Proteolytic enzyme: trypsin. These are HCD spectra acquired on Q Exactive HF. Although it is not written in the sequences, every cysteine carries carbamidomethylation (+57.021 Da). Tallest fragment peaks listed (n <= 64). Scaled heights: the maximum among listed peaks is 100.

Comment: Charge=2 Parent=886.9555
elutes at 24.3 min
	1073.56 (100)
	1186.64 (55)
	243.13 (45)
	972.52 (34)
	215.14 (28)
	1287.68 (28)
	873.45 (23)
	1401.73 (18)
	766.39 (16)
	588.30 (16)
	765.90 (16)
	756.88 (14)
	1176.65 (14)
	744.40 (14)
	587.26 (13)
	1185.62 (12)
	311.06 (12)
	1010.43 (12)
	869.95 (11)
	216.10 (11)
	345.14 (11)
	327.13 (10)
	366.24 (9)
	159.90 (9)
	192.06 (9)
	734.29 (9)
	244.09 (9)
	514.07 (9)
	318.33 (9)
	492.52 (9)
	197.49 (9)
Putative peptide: IEENTLTVERPSEQK, probability 0.99
Modified residues: none | Monoisotopic mass: 1771.8952 Da | Error: +0.7 ppm | Matched intensity: 75% | Bond coverage: 9 of 14 | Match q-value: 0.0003 | Order taken from the database: I1-E2, P11-K15
What each peak is: 215.14 [a2], 243.13 [b2], 244.09 [internal EN], 327.13 [internal ENT-H2O], 345.14 [internal ENT], 587.26 [b5], 588.30 [y5], 744.40 [y6], 756.88 [y13-H2O^2+], 765.90 [y13^2+], 873.45 [y7], 972.52 [y8], 1073.56 [y9], 1185.62 [b10], 1186.64 [y10], 1287.68 [y11], 1401.73 [y12]